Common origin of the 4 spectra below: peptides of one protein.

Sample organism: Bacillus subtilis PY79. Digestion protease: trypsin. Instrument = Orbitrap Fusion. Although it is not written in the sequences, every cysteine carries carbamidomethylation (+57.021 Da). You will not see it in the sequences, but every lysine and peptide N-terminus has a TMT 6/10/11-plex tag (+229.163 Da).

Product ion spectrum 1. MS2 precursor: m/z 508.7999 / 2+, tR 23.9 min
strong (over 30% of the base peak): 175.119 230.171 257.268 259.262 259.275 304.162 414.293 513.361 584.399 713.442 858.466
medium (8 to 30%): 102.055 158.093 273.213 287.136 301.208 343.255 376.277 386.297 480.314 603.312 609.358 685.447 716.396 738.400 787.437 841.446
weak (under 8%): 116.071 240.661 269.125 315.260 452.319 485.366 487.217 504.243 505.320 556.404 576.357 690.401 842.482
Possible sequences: {"AIVAEER": "99%"}
Interpreted peaks:
102.055: immonium E
158.093: y1-NH3+
175.119: y1+
230.171: cleaved tag
273.213: a1+
287.136: y2-NH3+
301.208: b1+
304.162: y2+
386.297: a2+
414.293: b2+
485.366: a3+
487.217: y4-NH3+
504.243: y4+
513.361: b3+
556.404: a4+
584.399: b4+
603.312: y5+
685.447: a5+
713.442: b5+
716.396: y6+
842.482: b6+
Probable second peptide in the scan: IHEEPNAEK [z=3] - y1+ 376.277, b2+ 480.314, y2+ 505.320, y3+ 576.357, b3+ 609.358, y4+ 690.401, b4+ 738.400

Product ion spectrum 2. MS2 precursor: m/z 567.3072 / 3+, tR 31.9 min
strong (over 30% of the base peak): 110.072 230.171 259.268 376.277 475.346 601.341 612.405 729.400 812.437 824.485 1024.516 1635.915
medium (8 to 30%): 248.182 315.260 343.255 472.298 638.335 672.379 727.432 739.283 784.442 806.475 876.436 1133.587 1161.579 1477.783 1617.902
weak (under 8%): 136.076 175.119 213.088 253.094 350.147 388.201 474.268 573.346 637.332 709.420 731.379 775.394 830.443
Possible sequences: {"IEEAGM[Oxidation]PDHVK": "99%"}
Interpreted peaks:
110.072: immonium H
213.088: int. PD
230.171: cleaved tag
253.094: int. DH
315.260: a1+
343.255: b1+
350.147: int. PDH
376.277: y1+
472.298: b2+
475.346: y2+
573.346: a3+
601.341: b3+
612.405: y3+
672.379: b4+
709.420: y4-H2O+
727.432: y4+
729.400: b5+
806.475: y5-H2O+
812.437: b6-CH4SO+
824.485: y5+
876.436: b6+
1024.516: b8-CH4SO+
1161.579: b9-CH4SO+

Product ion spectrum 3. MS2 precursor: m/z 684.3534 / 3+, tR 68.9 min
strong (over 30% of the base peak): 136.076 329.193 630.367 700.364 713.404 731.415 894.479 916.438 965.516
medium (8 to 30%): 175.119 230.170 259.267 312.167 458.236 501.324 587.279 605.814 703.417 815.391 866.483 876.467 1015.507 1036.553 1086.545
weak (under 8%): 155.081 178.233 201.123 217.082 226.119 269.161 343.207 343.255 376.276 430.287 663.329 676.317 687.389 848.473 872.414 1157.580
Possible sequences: {"ISAETYAAVTDIEEPGR": "99%"}
Interpreted peaks:
136.076: immonium Y
155.081: int. PG
175.119: y1+
201.123: int. VT
217.082: int. TD
230.170: cleaved tag
312.167: y3-NH3+
329.193: y3+
343.255: b1+
430.287: b2+
458.236: y4+
501.324: b3+
587.279: y5+
630.367: b4+
700.364: y6+
703.417: a5+
713.404: b5-H2O+
731.415: b5+
815.391: y7+
866.483: a6+
876.467: b6-H2O+
894.479: b6+
916.438: y8+
965.516: b7+
1015.507: y9+
1036.553: b8+
1086.545: y10+
1157.580: y11+

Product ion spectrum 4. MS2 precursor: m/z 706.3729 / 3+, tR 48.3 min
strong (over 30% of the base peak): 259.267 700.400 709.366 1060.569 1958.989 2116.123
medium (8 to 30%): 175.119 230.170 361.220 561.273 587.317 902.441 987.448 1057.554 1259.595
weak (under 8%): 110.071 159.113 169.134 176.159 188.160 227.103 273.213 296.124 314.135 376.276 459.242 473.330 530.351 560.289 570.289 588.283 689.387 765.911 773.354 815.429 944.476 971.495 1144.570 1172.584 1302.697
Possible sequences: {"DNEKDIEDIPESVR": "99%"}
Interpreted peaks:
175.119: y1+
227.103: int. PE
230.170: cleaved tag
296.124: int. PES-H2O
314.135: int. PES
361.220: y3+
459.242: b2+
560.289: a3+
570.289: y5-NH3+
587.317: y5+
588.283: b3+
700.400: y6+
709.366: b8++
765.911: b9++
815.429: y7+
944.476: y8+
1057.554: y9+
1060.569: b5+
1172.584: y10+
1302.697: b7+
Probable second peptide in the scan: TDDPDVDPVGSCVGPK [z=3] - y1+ 376.276, y2+ 473.330, y3+ 530.351, b3+ 561.273, b5+ 773.354, b7+ 987.448

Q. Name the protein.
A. Lon protease 1 (lon1, P37945).

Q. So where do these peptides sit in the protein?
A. ISAETYAAVTDIEEPGR (146-162), IEEAGMPDHVK (256-266), AIVAEER (557-563), DNEKDIEDIPESVR (737-750).

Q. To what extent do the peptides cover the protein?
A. That is 49 of 774 residues, so 6%.